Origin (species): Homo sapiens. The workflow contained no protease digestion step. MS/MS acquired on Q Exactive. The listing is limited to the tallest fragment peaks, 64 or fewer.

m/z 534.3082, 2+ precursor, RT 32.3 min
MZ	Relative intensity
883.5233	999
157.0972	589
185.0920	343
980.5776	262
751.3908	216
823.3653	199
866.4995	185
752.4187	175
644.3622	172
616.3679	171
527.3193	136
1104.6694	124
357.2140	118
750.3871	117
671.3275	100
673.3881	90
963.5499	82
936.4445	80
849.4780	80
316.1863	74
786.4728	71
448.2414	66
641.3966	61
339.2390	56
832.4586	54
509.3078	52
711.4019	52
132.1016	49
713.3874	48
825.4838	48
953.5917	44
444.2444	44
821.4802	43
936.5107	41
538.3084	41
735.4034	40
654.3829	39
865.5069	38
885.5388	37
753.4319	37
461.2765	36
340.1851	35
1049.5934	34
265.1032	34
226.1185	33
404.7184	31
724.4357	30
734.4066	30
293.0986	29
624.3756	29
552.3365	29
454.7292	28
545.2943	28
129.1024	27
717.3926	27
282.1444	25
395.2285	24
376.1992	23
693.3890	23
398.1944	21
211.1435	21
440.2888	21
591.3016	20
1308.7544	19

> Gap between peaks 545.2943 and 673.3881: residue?
The peaks are 128.0938 apart, matching lysine (K) with residue mass 128.0950.

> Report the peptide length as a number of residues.
The peptide is 10 residues long.

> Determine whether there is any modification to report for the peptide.
No modifications to list.

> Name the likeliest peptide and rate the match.
SPPLKTSPQL
ID confidence: almost certain, 99%
Also possible: none close

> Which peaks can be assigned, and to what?
y8 at 883.5233, a2 at 157.0972, b2 at 185.0920, y9 at 980.5776, y8-NH3 at 866.4995, internal PLKTS at 527.3193, y3 at 357.2140, y6 at 673.3881, y9-NH3 at 963.5499, y7 at 786.4728, internal PLK at 339.2390, b7 at 711.4019, y1 at 132.1016, y4 at 444.2444, b9 at 936.5107, y8-H2O at 865.5069, y3-NH3 at 340.1851, internal PQ at 226.1185, b6 at 624.3756, y5 at 545.2943, b3 at 282.1444, b4 at 395.2285, b7-H2O at 693.3890, internal PL at 211.1435, internal PLKT at 440.2888

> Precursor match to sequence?
The m/z calculates to 534.3084, so the error is -0.4 ppm.

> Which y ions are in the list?
y1, y3, y4, y5, y6, y7, y8 and y9.